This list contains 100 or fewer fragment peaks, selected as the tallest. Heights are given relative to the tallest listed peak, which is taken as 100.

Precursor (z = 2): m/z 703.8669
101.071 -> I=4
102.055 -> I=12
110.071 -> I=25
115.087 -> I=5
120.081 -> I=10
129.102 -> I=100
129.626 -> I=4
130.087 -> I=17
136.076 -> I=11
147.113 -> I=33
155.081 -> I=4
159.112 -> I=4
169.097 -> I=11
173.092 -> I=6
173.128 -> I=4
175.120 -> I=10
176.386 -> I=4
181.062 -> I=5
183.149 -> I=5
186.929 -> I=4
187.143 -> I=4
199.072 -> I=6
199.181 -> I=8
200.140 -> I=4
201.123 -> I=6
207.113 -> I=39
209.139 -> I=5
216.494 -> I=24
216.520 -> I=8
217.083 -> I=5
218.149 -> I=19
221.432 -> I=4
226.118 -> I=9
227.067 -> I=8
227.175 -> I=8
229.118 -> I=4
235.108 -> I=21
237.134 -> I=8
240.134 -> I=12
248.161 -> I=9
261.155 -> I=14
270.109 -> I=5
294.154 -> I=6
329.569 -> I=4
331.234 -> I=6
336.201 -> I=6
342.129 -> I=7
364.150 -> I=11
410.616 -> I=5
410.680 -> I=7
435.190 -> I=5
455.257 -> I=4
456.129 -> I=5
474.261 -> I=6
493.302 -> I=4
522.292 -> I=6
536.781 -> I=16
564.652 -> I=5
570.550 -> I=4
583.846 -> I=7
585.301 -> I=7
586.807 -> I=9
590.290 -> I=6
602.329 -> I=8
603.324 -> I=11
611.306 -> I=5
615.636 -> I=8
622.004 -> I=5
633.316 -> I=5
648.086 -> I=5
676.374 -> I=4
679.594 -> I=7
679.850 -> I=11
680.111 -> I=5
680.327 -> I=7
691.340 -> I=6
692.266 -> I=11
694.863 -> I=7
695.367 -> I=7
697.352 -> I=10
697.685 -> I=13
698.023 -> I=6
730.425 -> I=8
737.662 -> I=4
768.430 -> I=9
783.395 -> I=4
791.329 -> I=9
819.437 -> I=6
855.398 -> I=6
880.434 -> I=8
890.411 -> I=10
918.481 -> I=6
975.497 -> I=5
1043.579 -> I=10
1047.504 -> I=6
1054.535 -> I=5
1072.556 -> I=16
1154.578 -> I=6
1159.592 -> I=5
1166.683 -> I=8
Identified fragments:
Q immonium 101.071
E immonium 102.055
F immonium 120.081
y_1-H2O 129.102
y_1-NH3 130.087
y_1 147.113
a_2 207.113
b_2 235.108
y_2 261.155
b_3 364.150
b_4 435.190
y_4 474.261
y_9++ 522.292
y_5-NH3 585.301
y_10++ 586.807
y_5 602.329
p-H2O++ 694.863
p-NH3++ 695.367
y_6 730.425
y_9 1043.579
b_9 1047.504
Proposed peptide: SFEAELKQNVNK [99%]
PTMs: none
Elemental formula: C61H99N17O21
Error: -0.6 ppm
Explained intensity: 37%
Bond coverage: 9 of 11
Order not fixed by the main ion series: S1-F2, E5-L6

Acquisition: This one is from Mus musculus. Proteolysis was carried out with trypsin. For these measurements the instrument was Q Exactive HF-X and fragmentation was done by HCD.